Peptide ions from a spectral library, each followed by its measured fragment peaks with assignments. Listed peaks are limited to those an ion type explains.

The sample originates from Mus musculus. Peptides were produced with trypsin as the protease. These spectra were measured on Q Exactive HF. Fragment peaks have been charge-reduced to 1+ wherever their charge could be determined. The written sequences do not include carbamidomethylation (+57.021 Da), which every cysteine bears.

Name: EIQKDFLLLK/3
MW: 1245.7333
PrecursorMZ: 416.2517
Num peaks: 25
101.072 16 imm Q
102.056 11 a1
120.081 80 imm F
129.103 100 y1-H2O
130.087 41 y1-NH3
147.113 70 y1
199.181 29 int. LL-CO
215.140 28 a2
225.124 11 b2-H2O
227.176 15 int. LL
242.187 12 y2-H2O
244.130 4 int. KD
260.198 48 y2
261.161 5 int. FL
353.182 11 b3-H2O
354.167 4 b3-NH3
373.282 49 y3
376.188 7 int. DFL
486.367 21 y4
493.807 7 y8-H2O²⁺
596.306 45 b5-H2O
633.436 6 y5
743.374 22 b6-H2O
748.462 9 y6
987.588 15 y8-NH3
Certainty: near certain, 99%

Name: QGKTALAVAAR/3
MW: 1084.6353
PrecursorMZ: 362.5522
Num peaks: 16
101.072 6 a1
112.088 7 imm R-NH3
158.093 18 a2
175.120 62 y1
229.130 5 y2-NH3
242.150 7 int. AVA
246.157 39 y2
296.172 10 b3-H2O
297.156 12 b3-NH3
300.167 6 y3-NH3
313.187 4 int. AVAA
314.183 15 b3
317.194 100 y3
470.274 3 y5-NH3
487.300 42 y5
581.343 5 b6-H2O
Certainty: very likely, 95%

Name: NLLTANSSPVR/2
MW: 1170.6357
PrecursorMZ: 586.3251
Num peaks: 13
158.093 8 y1-NH3
175.120 40 y1
200.140 98 a2
228.135 52 b2
341.219 28 b3
354.214 8 y3-NH3
458.273 10 y4
472.759 10 y9²⁺
545.306 8 y5
659.349 31 y6
730.386 42 y7
831.434 100 y8
944.518 69 y9
Certainty: near certain, 99%

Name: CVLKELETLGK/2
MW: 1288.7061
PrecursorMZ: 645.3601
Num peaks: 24
102.056 6 imm E
129.103 73 y1-H2O
130.087 17 y1-NH3
133.043 5 a1
147.113 43 y1
186.124 9 y2-H2O
204.135 46 y2
232.112 65 a2
260.107 45 b2
317.219 9 y3
371.230 4 int. LKE
373.191 7 b3
418.267 11 y4
547.311 5 y5
630.330 4 b5
636.356 4 precursor-H2O²⁺
660.395 8 y6
743.414 4 b6
771.427 3 y7-H2O
789.438 18 y7
917.534 17 y8
973.505 4 b8
1030.618 28 y9
1289.717 100 precursor
Certainty: near certain, 99%

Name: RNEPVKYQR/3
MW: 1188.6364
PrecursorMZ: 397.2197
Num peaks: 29
101.072 2 imm Q
102.056 7 imm E
112.088 6 imm R-NH3
136.076 19 imm Y
157.109 4 y1-H2O
158.093 5 y1-NH3
169.134 11 int. PV-CO
175.119 33 y1
197.129 4 int. PV
209.093 3 int. EP-H2O
227.103 2 int. EP
271.152 11 b2
286.151 6 y2-NH3
289.159 3 y4-NH3²⁺
292.130 2 int. YQ
303.178 14 y2
372.200 19 a3
383.169 4 b3-NH3
400.195 100 b3
449.216 3 y3-NH3
466.242 78 y3
497.248 18 b4
568.322 36 a5
577.311 5 y4-NH3
594.337 71 y4
596.317 23 b5
693.406 9 y5
790.460 7 y6
1189.646 17 precursor
Certainty: near certain, 99%

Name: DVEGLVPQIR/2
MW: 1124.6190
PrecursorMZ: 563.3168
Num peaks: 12
101.072 34 imm Q
102.056 8 imm E
175.119 24 y1
187.108 77 a2
215.103 28 b2
300.156 13 int. EGL
401.168 8 b4
513.316 100 y4
514.251 7 b5
612.385 22 y5
782.490 40 y7
911.534 29 y8
Certainty: near certain, 99%